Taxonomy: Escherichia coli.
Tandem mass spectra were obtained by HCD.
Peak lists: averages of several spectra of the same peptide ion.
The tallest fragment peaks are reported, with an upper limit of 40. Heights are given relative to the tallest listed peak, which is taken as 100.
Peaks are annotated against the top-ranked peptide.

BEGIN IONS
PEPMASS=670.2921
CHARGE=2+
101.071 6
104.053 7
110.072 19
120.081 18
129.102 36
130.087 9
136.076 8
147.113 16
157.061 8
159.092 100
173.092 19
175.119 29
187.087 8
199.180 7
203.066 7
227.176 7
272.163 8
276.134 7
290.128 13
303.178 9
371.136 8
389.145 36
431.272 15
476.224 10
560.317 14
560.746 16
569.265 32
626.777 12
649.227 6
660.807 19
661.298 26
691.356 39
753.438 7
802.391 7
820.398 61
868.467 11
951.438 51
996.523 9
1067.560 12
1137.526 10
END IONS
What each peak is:
y1 +R 175.119
y2 +Q 303.178
y3 +K 431.272
y4 +E 560.317
y5 +M 691.356
y6 +E 820.398
y7 +M 951.438
y7++ 476.224
y8 +W 1137.526
y8++ 569.265
y9++ +D 626.777
b2 +SD 203.066
b3 +W 389.145
b5 +ME 649.227
y6-H2O 802.391
y8-NH3++ 560.746
b3-H2O 371.136
Imm-Q 101.071
Imm-M 104.053
Imm-W 159.092
Sequence: SDWMEMEKQR [0.99]
Mods: none | Monoisotopic mass: 1338.5697 Da | Intensity explained: 64% | Bond coverage: 9 of 9 | From protein: Peptide chain release factor RF3 (prfC, P0A7I4) | Protein positions: 57-66 | Protein's organism: Escherichia coli